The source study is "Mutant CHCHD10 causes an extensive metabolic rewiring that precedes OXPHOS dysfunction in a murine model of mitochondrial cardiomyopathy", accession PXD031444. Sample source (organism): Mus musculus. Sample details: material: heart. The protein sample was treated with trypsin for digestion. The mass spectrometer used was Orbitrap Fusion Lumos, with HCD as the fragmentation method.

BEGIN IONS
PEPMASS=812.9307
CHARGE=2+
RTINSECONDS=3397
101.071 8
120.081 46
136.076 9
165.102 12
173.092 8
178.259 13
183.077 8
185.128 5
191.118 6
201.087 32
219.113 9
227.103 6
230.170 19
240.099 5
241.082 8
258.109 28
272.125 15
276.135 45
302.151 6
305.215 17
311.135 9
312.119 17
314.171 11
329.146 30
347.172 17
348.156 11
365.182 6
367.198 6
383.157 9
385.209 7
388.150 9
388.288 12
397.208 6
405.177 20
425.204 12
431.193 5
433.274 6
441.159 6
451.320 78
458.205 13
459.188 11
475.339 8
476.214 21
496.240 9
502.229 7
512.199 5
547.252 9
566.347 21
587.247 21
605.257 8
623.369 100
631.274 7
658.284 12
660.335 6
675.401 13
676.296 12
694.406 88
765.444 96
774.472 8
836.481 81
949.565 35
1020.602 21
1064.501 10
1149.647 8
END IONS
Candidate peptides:
1. EAFQEALAAAGDK(+304.21) (prob. 0.99)
Chemical formula: C65[13C]7H114N16[15N]2O24
Theoretical neutral mass: 1623.8429 Da
Backbone bonds with an ion: 11 of 12
Source protein: Thioredoxin (Txn, P10639)
Organism: Mus musculus
Neutral mass: 1623.847 Da
Peak assignments: 101.07: Q immonium, 120.08: F immonium, 173.09: a2, 183.08: b2-H2O, 185.13: internal AL, 191.12: internal AF-CO, 201.09: b2, 219.11: internal AF, 240.10: internal QE-H2O, 258.11: internal QE, 276.14: internal FQ, 305.22: tag ion, 311.14: internal QEA-H2O, 314.17: internal EAL, 329.15: internal QEA, 347.17: internal AFQ, 348.16: b3, 385.21: internal EALA, 405.18: internal FQE, 451.32: y1, 458.21: b4-H2O, 459.19: b4-NH3, 476.21: b4, 566.35: y2, 587.25: b5-H2O, 605.26: b5, 623.37: y3, 658.28: b6-H2O, 676.30: b6, 694.41: y4, 765.44: y5, 836.48: y6, 949.57: y7, 1020.60: y8, 1149.65: y9